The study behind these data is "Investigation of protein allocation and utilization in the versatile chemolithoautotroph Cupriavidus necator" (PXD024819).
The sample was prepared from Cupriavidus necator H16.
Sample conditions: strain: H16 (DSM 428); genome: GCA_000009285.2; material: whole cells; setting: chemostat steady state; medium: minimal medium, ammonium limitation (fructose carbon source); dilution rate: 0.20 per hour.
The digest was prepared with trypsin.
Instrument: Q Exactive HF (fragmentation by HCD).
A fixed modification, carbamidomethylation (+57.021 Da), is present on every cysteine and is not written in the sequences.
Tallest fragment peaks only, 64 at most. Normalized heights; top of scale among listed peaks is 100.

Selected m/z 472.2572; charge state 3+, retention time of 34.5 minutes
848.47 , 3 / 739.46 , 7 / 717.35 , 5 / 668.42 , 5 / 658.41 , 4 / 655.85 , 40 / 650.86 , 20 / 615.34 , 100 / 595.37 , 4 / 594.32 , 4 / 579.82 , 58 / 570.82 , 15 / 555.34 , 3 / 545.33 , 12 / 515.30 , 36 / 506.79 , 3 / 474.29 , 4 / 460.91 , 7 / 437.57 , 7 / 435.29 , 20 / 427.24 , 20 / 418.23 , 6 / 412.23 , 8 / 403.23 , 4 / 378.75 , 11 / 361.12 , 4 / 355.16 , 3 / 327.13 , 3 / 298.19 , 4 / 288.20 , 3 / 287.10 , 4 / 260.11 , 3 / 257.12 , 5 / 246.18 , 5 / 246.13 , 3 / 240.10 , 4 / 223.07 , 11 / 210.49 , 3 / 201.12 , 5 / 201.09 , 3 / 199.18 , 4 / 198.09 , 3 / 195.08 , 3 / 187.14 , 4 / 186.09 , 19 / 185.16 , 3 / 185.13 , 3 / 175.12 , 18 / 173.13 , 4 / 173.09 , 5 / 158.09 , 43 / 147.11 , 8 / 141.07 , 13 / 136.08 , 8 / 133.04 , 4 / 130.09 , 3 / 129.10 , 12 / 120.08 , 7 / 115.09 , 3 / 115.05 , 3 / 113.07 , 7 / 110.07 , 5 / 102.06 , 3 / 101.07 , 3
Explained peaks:
* 175.12 = y1
* 378.75 = y6++
* 435.29 = y7++
* 515.30 = y8++
* 579.82 = y9++
* 615.34 = y10++
* 650.86 = y11++
* 186.09 = b2
* 257.12 = b3
* 555.34 = y4-NH3
* 668.42 = y5-NH3
* 739.46 = y6-NH3
* 506.79 = y8-NH3++
* 570.82 = y9-H2O++
* 240.10 = b3-NH3
* 158.09 = a2
* 173.09 = int(AE-CO)
* 185.13 = int(LA)
* 201.09 = int(AE)
* 361.12 = int(AEC)
* 101.07 = immonium Q
* 102.06 = immonium E
* 133.04 = immonium C(cam)
What it could be:
* NAAECLALQLRR: secure, 99%
Mods: only the fixed ones
Chemical formula: C58H103N21O18S
Calculated mass: 1413.7511 Da
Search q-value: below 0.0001
Source protein: RNA polymerase sigma-54 factor (rpoN, P28615)
Protein's organism: Cupriavidus necator
Observed mass: 1413.750 Da
Order not shown by the fragments: A7-R11